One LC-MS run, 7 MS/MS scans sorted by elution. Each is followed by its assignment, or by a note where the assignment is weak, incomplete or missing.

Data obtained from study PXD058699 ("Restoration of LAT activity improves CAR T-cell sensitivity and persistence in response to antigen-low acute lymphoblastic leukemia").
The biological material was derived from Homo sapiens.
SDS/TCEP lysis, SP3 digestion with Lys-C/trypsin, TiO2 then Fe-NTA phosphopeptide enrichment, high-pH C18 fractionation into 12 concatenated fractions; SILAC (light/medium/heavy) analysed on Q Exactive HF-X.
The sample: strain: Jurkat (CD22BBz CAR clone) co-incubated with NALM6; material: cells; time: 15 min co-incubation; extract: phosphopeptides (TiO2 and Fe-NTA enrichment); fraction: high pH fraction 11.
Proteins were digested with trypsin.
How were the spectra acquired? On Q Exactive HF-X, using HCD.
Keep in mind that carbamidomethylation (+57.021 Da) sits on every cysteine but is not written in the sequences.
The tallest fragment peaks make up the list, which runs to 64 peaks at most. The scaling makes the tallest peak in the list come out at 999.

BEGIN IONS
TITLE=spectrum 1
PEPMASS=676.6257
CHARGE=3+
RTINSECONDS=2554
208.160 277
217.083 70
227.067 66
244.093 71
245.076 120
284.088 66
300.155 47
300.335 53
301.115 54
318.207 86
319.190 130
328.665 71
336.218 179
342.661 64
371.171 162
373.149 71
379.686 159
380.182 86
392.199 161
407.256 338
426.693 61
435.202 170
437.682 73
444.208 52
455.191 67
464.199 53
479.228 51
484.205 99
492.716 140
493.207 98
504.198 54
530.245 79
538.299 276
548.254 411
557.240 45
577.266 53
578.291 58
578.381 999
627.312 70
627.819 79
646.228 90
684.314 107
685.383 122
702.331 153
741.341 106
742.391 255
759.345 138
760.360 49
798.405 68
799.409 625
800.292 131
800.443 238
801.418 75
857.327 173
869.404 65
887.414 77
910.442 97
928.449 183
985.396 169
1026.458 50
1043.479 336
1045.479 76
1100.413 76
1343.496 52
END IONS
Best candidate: DGGR[Label:13C(6)]SS[Phospho]PGGQDEGGFMAQGK[Label:2H(4)]
Match probability: 95%
Lower-ranked matches: DGGR[Label:13C(6)]S[Phospho]SPGGQDEGGFMAQGK[Label:2H(4)] (5%)
PTMs: a heavy SILAC label on R4, phosphorylation on S6 and a SILAC label on K20
Mass error: +5.1 ppm
Intensity explained: 57%
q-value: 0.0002
Organism: Homo sapiens
Residues whose order the peaks leave open: D1-R4, P7-G9, G19-K20
Peaks accounted for (top candidate): 799.41 [y8] | 548.25 [b6-H3PO4] | 407.26 [y4] | 1043.48 [y10] | 208.16 [y2] | 538.30 [y5] | 742.39 [y7] | 928.45 [y9] | 336.22 [y3] | 857.33 [b9] | 985.40 [b10] | 392.20 [b4] | 702.33 [b8-H3PO4] | 759.35 [b9-H3PO4] | 319.19 [y3-NH3] | 245.08 [internal DE] | 910.44 [y9-H2O] | 646.23 [b6] | 318.21 [y3-H2O] | 380.18 [b9-H3PO4 2+] | 887.41 [b10-H3PO4] | 1100.41 [b11] | 244.09 [internal QD] | 217.08 [internal DE-CO] | 455.19 [internal PGGQD] | 227.07 [internal DE-H2O] | 301.12 [internal GQD] | 577.27 [y11-H2O 2+] | 444.21 [b10-H3PO4 2+] | 1343.50 [b14] | 479.23 [b5] | 1026.46 [y10-NH3]

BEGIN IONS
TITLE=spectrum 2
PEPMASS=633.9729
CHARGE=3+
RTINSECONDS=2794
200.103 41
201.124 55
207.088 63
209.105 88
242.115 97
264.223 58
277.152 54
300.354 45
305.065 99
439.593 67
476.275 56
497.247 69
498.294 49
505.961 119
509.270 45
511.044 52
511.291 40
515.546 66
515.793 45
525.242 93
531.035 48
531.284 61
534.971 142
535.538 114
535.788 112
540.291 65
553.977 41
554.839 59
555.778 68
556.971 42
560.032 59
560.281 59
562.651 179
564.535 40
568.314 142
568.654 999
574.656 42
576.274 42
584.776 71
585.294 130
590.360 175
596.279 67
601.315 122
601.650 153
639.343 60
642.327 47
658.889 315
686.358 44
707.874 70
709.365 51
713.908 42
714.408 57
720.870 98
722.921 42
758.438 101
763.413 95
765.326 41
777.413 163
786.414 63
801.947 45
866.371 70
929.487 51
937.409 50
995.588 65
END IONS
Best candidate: TSAQHALTS[Phospho]VSR[Label:13C(6)]GSS[Phospho]LK[Label:2H(4)]
Match probability: 20%
Lower-ranked matches: TSAQHALTSVS[Phospho]R[Label:13C(6)]GSS[Phospho]LK[Label:2H(4)] (15%); TSAQHALTSVSR[Label:13C(6)]GS[Phospho]S[Phospho]LK[Label:2H(4)] (10%); TSAQHALT[Phospho]SVSR[Label:13C(6)]GSS[Phospho]LK[Label:2H(4)] (10%); another sequence or form (45%)
Peaks accounted for (top candidate): 601.65 [precursor-H3PO4 3+ isotope] | 601.32 [precursor-H3PO4 3+] | 242.12 [b3-H2O] | 525.24 [b5] | 707.87 [y13-H3PO4 2+] | 866.37 [b16-H2O 2+] | 497.25 [a5] | 596.28 [b6] | 639.34 [y12-H3PO4 2+] | 264.22 [y2] | 709.37 [b7] | 686.36 [b14-H3PO4 2+]

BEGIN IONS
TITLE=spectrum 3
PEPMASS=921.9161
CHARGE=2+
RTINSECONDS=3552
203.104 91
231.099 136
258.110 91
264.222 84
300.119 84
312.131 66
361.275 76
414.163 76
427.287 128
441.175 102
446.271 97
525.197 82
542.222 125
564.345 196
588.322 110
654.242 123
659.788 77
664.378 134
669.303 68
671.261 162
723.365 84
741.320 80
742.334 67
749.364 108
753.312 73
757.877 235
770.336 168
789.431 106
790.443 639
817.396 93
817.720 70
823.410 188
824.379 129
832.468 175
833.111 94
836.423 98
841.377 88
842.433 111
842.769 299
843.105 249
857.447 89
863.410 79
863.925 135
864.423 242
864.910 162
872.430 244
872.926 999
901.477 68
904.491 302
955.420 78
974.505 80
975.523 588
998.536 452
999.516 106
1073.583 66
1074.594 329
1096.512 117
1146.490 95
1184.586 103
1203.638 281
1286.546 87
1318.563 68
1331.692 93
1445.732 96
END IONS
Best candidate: TES[Phospho]NQEVANPEHYIK[Label:2H(4)]
Match probability: 98%
Lower-ranked matches: nothing close
PTMs: phosphorylation on S3 and a SILAC label on K15
Mass error: +2.3 ppm
Intensity explained: 53%
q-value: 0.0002
Organism: Homo sapiens
Residues whose order the peaks leave open: T1-E2, P10-E11, I14-K15
Peaks accounted for: 872.93 [precursor-H3PO4 2+] | 790.44 [y6] | 975.52 [y8] | 1074.59 [y9] | 904.49 [y7] | 1203.64 [y10] | 757.88 [y13-H3PO4 2+] | 564.35 [y4] | 770.34 [b7-H3PO4] | 671.26 [b6-H3PO4] | 231.10 [b2] | 427.29 [y3] | 542.22 [b5-H3PO4] | 1445.73 [y12] | 1331.69 [y11] | 203.10 [a2] | 258.11 [internal QE] | 841.38 [b8-H3PO4] | 300.12 [b3-H3PO4] | 723.37 [y12 2+] | 264.22 [y2] | 741.32 [b13-H3PO4 2+] | 955.42 [b9-H3PO4] | 659.79 [b12-H3PO4 2+] | 414.16 [b4-H3PO4] | 1318.56 [b12-H3PO4]

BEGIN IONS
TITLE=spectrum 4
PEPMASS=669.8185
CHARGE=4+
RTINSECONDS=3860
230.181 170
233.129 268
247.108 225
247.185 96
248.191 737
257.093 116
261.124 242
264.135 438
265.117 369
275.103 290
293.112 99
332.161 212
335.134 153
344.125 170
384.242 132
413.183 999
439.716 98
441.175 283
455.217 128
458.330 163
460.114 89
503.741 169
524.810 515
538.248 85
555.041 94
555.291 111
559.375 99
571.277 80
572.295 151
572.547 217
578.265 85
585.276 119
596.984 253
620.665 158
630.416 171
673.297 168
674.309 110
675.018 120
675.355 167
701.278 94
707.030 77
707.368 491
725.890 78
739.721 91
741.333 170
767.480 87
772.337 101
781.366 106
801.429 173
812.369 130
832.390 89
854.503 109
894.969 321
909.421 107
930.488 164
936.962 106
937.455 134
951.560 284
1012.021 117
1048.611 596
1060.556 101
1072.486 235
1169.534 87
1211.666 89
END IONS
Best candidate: EYS[Phospho]PPYAPSHQQYPPSHATPLPK[Label:2H(4)]
Match probability: 95%
Lower-ranked matches: nothing close
PTMs: phosphorylation on S3 and a SILAC label on K23
Mass error: +3.3 ppm
Intensity explained: 57%
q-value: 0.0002
Organism: Homo sapiens
Residues whose order the peaks leave open: E1-Y2, P8-Q12, P20-L21, P22-K23
Peaks accounted for: 248.19 [y2] | 1048.61 [y10] | 524.81 [y10 2+] | 707.37 [y19 3+] | 265.12 [a2] | 894.97 [y16 2+] | 275.10 [b2-H2O] | 951.56 [y9] | 233.13 [internal PY-CO] | 596.98 [y16 3+] | 261.12 [internal PY] | 332.16 [internal PYA] | 630.42 [y6] | 230.18 [y2-H2O] | 741.33 [internal PSHQQY] | 675.36 [y18 3+ isotope] | 930.49 [y17 2+] | 458.33 [y4] | 620.67 [y17 3+] | 384.24 [y7 2+] | 675.02 [y18 3+] | 1012.02 [y18 2+] | 555.29 [y20 4+ isotope] | 854.50 [y8] | 1060.56 [y19 2+] | 559.38 [y5] | 293.11 [b2] | 555.04 [y20 4+] | 739.72 [y20 3+] | 460.11 [b3] | 1211.67 [y11] | 767.48 [y7] | 725.89 [y13-NH3 2+]

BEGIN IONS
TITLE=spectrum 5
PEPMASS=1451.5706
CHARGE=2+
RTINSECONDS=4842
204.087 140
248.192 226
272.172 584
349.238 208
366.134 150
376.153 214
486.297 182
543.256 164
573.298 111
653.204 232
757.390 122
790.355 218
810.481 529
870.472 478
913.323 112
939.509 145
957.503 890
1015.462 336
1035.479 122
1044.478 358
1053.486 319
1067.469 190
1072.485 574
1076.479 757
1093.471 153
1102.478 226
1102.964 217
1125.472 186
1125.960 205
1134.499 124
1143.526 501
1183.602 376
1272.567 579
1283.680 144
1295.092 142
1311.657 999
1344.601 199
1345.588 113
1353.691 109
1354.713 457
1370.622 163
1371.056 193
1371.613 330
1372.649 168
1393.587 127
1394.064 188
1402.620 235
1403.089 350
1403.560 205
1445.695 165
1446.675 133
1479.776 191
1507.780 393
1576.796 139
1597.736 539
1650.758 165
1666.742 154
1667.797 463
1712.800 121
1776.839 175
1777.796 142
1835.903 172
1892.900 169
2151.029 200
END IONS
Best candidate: DGDSYDPYDFS[Phospho]DTEEEM[Oxidation]PQVHTPK[Label:2H(4)]
Match probability: 85%
Lower-ranked matches: DGDSYDPYDFSDT[Phospho]EEEM[Oxidation]PQVHTPK[Label:2H(4)] (5%)
PTMs: phosphorylation on S11, oxidation on M17 and a SILAC label on K24
Mass error: +4.0 ppm
Intensity explained: 26%
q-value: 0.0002
Organism: Homo sapiens
Residues whose order the peaks leave open: G2-D6, P7-Y8, D9-D12, T13-E16, P18-V20, P23-K24
Peaks accounted for (top candidate): 957.50 [y8] | 1076.48 [y18-H3PO4 2+] | 810.48 [y7] | 653.20 [b6] | 248.19 [y2] | 376.15 [internal YDP] | 349.24 [y3] | 1394.06 [y23 2+] | 1125.47 [y18 2+] | 486.30 [y4] | 1776.84 [y15-H3PO4] | 1445.70 [y12] | 1093.47 [y18-CH4SO 2+] | 366.13 [internal DSY] | 939.51 [y8-H2O] | 913.32 [b8]

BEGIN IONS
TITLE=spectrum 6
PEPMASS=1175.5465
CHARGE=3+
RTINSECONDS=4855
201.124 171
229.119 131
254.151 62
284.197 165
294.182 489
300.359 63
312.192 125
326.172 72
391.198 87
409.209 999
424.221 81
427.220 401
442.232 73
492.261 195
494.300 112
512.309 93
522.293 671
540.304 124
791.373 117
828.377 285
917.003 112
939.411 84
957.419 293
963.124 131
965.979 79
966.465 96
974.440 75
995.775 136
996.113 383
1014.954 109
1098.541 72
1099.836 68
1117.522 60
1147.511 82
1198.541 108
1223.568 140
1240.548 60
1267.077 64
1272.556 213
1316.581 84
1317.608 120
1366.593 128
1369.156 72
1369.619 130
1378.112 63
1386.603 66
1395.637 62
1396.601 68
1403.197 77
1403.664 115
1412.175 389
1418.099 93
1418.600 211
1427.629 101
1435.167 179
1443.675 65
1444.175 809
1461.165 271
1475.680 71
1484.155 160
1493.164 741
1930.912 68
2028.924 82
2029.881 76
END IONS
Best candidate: DLPTIPGVTSPSSDEPPM[Oxidation]EASQSHLR[Label:13C(6)]NS[Phospho]PEDK[Label:2H(4)]
Match probability: 65%
Lower-ranked matches: DLPTIPGVTSPSSDEPPM[Oxidation]EASQS[Phospho]HLR[Label:13C(6)]NSPEDK[Label:2H(4)] (15%); DLPTIPGVTSPSSDEPPM[Oxidation]EAS[Phospho]QSHLR[Label:13C(6)]NSPEDK[Label:2H(4)] (5%)
Organism: Homo sapiens
Peaks accounted for (top candidate): 409.21 [b4-H2O] | 1444.18 [y27-H3PO4 2+] | 1493.16 [y27 2+] | 522.29 [b5-H2O] | 294.18 [internal LPT-H2O] | 427.22 [b4] | 957.42 [y16-H2O 2+] | 1461.17 [y27-CH4SO 2+] | 1272.56 [y22 2+] | 492.26 [y4] | 201.12 [a2] | 1484.16 [y27-H2O 2+] | 1223.57 [y22-H3PO4 2+] | 229.12 [b2] | 1366.59 [y24 2+] | 312.19 [internal LPT] | 540.30 [b5] | 1317.61 [y24-H3PO4 2+] | 1014.95 [y17 2+] | 512.31 [a5] | 2028.92 [y17] | 965.98 [y17-H3PO4 2+] | 442.23 [internal PGVTS] | 326.17 [b3] | 1267.08 [y23-H3PO4 2+] | 254.15 [internal PGV] | 1395.64 [y26-H3PO4 2+] | 1240.55 [y22-CH4SO 2+]

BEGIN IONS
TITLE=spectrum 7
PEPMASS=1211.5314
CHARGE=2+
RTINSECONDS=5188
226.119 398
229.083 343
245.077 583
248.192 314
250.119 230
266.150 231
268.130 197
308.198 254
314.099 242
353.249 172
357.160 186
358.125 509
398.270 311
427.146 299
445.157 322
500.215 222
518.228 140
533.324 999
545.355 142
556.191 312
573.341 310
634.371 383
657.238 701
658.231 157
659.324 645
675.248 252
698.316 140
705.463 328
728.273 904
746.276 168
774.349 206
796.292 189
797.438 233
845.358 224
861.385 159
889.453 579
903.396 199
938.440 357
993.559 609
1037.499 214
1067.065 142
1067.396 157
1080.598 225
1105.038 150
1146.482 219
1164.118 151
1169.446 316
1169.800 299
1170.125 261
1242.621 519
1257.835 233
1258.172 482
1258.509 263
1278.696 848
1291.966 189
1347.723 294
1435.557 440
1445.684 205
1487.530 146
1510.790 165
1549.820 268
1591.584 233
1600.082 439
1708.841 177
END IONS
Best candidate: YSPTS[Phospho]PTYS[Phospho]PTSPVYTPTSPK[Label:2H(4)]
Match probability: 90%
Lower-ranked matches: nothing close
PTMs: phosphorylation on S5, phosphorylation on S9 and a SILAC label on K21
Mass error: +4.7 ppm
Intensity explained: 26%
Organism: Homo sapiens
Residues whose order the peaks leave open: Y1-Y8, P10-T11, P13-V14, P17-S19, P20-K21
Peaks accounted for: 533.32 [y5] | 1278.70 [y12] | 993.56 [y9] | 634.37 [y6] | 938.44 [y17-H3PO4 2+] | 248.19 [y2] | 1347.72 [y13-H3PO4] | 797.44 [y7] | 1080.60 [y10] | 1037.50 [y19-H3PO4 2+] | 1445.68 [y13] | 796.29 [b7-H2O] | 1510.79 [y14-H3PO4] | 518.23 [b5-H3PO4]